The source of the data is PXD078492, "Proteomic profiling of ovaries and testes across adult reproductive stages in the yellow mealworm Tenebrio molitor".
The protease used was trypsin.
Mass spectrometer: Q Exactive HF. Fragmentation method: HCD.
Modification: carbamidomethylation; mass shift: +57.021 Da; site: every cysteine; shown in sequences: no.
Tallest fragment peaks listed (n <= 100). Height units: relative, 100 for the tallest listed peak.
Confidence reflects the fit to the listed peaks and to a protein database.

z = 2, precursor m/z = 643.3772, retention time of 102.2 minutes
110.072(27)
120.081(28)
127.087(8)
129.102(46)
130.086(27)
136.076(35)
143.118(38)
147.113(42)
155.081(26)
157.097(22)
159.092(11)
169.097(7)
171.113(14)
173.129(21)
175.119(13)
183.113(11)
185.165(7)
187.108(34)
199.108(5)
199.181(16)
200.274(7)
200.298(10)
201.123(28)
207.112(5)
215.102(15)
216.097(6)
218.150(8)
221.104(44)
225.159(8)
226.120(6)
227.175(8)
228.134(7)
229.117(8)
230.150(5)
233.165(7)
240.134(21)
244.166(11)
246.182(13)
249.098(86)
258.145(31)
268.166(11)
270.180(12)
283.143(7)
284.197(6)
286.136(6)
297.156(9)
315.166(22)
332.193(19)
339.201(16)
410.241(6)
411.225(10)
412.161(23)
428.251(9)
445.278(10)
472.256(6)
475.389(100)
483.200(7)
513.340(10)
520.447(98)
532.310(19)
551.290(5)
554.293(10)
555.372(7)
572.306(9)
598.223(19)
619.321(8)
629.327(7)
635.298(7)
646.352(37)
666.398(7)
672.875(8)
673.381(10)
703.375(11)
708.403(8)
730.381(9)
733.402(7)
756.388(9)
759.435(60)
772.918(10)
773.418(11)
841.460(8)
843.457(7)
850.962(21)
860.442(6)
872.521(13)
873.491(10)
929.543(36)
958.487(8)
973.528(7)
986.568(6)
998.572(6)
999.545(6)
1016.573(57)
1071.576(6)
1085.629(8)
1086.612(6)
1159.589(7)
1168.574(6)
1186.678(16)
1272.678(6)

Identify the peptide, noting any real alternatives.
VGLSGLLNSLNAK
Estimated probability: 0.99

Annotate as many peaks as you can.
- 129.10: a2
- 130.09: y1-NH3
- 147.11: y1
- 157.10: b2
- 201.12: y2-NH3
- 218.15: y2
- 240.13: int(GLS-H2O)
- 258.15: int(GLS)
- 270.18: b3
- 284.20: int(GLL)
- 315.17: y3-NH3
- 332.19: y3
- 339.20: b4-H2O
- 428.25: y4-NH3
- 445.28: y4
- 532.31: y5
- 629.33: y6-NH3
- 646.35: y6
- 759.44: y7
- 872.52: y8
- 929.54: y9
- 998.57: y10-H2O
- 999.55: y10-NH3
- 1016.57: y10
- 1186.68: y12

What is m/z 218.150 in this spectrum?
The peak at m/z 218.150 is y2: the last 2 residues (AK), charge 1+.

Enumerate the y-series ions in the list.
y1, y2, y3, y4, y5, y6, y7, y8, y9, y10 and y12.

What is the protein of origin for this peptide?
Scavenger receptor class B member 1 (GEV33_013667, A0A8J6H772), residues 208 to 220.